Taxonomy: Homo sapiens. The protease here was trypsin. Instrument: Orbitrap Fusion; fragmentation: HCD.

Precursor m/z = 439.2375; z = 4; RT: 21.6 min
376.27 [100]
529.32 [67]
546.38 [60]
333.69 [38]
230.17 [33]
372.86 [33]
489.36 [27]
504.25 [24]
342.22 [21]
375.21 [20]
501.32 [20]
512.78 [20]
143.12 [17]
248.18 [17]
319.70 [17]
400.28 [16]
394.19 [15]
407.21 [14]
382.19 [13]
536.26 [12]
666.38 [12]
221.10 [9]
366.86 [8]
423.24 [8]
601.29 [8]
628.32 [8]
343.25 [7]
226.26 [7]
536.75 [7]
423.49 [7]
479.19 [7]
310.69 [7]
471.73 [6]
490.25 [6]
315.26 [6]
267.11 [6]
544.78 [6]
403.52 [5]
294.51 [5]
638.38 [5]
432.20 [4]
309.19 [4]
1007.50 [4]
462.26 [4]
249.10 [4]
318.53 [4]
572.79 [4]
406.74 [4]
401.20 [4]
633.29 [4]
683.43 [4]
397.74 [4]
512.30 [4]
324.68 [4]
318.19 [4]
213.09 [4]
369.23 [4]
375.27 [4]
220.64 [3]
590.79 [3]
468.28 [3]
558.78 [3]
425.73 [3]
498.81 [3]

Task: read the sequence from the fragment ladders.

The precursor appears at m/z 439.2375 with charge 4+; its neutral mass is 1752.921 Da.

Series: y; read from: C-terminus; start: water plus a proton (19.018):
y1 376.27: +357.25 = K(+229.16)
y2 489.36: +113.09 = L/I
y3 546.38: +57.02 = G
y4 683.43: +137.05 = H
Subtracting the last y ion from MH+: 1070.50 = an unresolved gap

b ions read from the N-terminal end; the starting point is a proton (1.007):
b1 343.25: +342.24 = L/I with the terminal +229.16
b2 400.28: +57.03 = G
b3 529.32: +129.04 = E
b4 666.38: +137.06 = H

The complement of y 683.43 lies 405.13 from b 666.38: an unresolved gap

These singly charged ions give only part of the sequence: [+229.1629]-LGEH[405.13]HGLK[+229.1629]. Each L may be isoleucine.

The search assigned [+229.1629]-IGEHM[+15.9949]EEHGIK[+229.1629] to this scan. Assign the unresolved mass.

405.13: M[+15.9949]EE, 405.121 by calculation
The whole peptide comes to 1752.923 Da, against 1752.921 measured.

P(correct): 0.99
Fragment ions: {"230.17": "whole tag", "249.10": "int. EH-18", "267.11": "int. EH", "315.26": "a1", "324.68": "b4-18(2+)", "333.69": "b4(2+)", "342.22": "y4(2+)", "343.25": "b1", "376.27": "y1", "397.74": "y5-18(2+)", "400.28": "b2", "403.52": "b8(3+)", "406.74": "y5(2+)", "407.21": "b5(2+)", "423.24": "p-64(4+)", "423.49": "p-64(4+) M+1", "462.26": "y6-18(2+)", "471.73": "b6(2+)", "489.36": "y2", "501.32": "a3", "512.78": "y7-64(2+)", "529.32": "b3", "536.26": "b7(2+)", "544.78": "y7(2+)", "546.38": "y3", "633.29": "b9(2+)", "638.38": "a4", "666.38": "b4", "683.43": "y4", "1007.50": "b7-64"}